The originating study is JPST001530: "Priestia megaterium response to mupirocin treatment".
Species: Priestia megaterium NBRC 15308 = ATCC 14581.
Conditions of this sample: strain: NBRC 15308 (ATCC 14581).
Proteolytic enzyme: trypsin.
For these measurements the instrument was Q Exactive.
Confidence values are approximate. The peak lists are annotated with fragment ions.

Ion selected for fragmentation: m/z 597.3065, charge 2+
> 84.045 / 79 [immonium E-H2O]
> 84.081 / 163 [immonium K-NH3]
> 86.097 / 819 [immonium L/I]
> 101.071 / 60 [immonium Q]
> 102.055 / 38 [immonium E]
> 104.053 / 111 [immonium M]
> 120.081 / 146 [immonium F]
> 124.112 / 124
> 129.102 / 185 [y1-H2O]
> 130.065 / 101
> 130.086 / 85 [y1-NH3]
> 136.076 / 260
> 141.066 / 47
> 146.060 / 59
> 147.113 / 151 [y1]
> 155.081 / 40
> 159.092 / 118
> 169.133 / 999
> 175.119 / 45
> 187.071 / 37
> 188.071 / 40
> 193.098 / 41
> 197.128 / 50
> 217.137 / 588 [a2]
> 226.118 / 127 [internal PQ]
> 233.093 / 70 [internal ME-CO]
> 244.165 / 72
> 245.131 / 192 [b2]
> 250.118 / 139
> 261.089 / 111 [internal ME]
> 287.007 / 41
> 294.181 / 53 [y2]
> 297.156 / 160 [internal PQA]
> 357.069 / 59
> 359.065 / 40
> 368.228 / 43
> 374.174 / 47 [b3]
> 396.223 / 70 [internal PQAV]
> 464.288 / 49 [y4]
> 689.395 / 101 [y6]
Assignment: IMEMPQAVFK
ID confidence: 0.99
Mods: none
Monoisotopic mass: 1192.5984 Da
Share of listed intensity explained: 59%
Bond coverage: 6 of 9
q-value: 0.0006
Protein: 2-oxoglutarate dehydrogenase E1 component (sucA, A0A0B6AC52)
Measured neutral mass: 1192.598 Da
Order taken from the database: I1-M2, P5-Q6, A7-V8